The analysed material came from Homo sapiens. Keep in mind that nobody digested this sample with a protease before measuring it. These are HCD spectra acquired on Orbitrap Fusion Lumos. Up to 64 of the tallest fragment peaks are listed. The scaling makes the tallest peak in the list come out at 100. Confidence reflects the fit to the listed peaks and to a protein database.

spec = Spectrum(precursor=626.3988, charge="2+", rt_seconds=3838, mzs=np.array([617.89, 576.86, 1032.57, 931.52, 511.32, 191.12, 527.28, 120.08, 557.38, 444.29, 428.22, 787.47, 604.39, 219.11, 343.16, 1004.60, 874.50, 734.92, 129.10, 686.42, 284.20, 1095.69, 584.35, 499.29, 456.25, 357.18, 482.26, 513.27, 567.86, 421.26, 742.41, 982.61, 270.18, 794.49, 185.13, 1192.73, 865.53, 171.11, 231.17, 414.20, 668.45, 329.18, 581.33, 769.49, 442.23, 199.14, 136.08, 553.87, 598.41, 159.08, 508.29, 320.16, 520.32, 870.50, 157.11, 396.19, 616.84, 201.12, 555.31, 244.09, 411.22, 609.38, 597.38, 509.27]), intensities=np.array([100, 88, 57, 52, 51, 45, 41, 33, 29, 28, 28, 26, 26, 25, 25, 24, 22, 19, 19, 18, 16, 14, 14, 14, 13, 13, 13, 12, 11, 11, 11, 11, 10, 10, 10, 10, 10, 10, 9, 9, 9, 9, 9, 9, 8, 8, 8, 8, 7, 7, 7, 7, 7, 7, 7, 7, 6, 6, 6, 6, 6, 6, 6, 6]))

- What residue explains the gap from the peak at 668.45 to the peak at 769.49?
  That is a gap of 101.04, so it matches threonine (T) (residue mass 101.05).

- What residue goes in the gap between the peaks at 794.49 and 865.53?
  The gap amounts to 71.04; the matching residue is alanine (A) at residue mass 71.04.

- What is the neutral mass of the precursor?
  1250.783 Da, i.e. (m/z − 1.00728) × 2.

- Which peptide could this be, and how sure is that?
  RLNVTPLARIV
Probability: 99%
Lower-ranked matches: none

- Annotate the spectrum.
  y(2) (231.17); b(9)++ (511.32); b(10)++ (567.86); b(5) (584.35); precursor-NH3++ (617.89); y(6) (668.45); y(7) (769.49); b(7) (794.49); b(8) (865.53); y(9) (982.61); b(9)-NH3 (1004.60); y(10) (1095.69)

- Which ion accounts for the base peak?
  The peak at m/z 617.89 is the ion precursor-NH3++, which here means the whole peptide after loss of ammonia.

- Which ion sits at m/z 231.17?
  It is y(2) at m/z 231.17: the last 2 residues (IV), charge 1+.